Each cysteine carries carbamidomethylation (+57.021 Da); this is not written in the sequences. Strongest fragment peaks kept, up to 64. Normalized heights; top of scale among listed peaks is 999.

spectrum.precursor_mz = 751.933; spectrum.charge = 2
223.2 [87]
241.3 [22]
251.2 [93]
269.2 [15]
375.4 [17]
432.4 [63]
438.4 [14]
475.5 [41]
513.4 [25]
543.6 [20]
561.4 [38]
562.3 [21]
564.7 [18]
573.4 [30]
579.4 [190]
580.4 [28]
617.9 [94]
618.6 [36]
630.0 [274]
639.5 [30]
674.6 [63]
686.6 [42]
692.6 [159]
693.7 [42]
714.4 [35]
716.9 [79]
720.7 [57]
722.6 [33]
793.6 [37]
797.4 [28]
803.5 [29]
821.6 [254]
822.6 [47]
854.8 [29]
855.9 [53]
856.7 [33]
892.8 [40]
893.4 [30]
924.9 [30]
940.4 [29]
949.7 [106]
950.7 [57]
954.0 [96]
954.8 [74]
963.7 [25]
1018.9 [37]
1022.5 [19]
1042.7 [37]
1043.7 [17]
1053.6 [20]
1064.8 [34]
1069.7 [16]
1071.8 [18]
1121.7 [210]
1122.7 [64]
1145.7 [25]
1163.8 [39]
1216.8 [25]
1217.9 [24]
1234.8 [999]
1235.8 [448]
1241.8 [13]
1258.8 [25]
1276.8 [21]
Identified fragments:
  375.4 y3 +ISR
  432.4 y4 +G
  579.4 y5 +F
  692.6 y6 +I
  821.6 y7 +E
  949.7 y8 +K
  475.5 y8^2+
  1064.8 y9 +D
  1121.7 y10 +G
  1234.8 y11 +I
  617.9 y11^2+
  1071.8 b9
  1241.8 b11 +GI
  803.5 y7-H2O
  1216.8 y11-H2O
  251.2 b2-H2O
  793.6 b7-H2O
  1053.6 b9-H2O
  241.3 a2
  580.4 y5 isotope
  693.7 y6 isotope
  822.6 y7 isotope
  950.7 y8 isotope
  1122.7 y10 isotope
  1217.9 y11-H2O isotope
  1235.8 y11 isotope
Best hit: [Acetyl]-LIIGDKEIFGISR
Probability: 0.85
Lower-ranked matches: n/a
Molecular formula: C69H115N17O20
Calculated monoisotopic mass: 1501.8504 Da
Organism: Escherichia coli
Measured neutral mass: 1501.851 Da
Order taken from the database: L1-I2, S12-R13

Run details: The specimen is from Homo sapiens. BioID proximity biotinylation was used to map the in-cell neighbours of the invadopodia protein Tks5 in MDA-MB-231 breast cancer cells seeded on gelatin. Biotinylated proteins captured from cells expressing full-length Tks5-BirA*, PX-domain-deleted Tks5-BirA* (short form, not localized to invadopodia) or BirA* alone were compared by label-free quantification, with biological duplicates each injected three times. Recorded for this sample: strain: MDA-MB-231; material: cells; extract: avidin pulldown of biotinylated proteins. Digestion: trypsin. Spectra were acquired on LTQ Orbitrap Velos. Expect fragment mass errors of up to 0.5 m/z.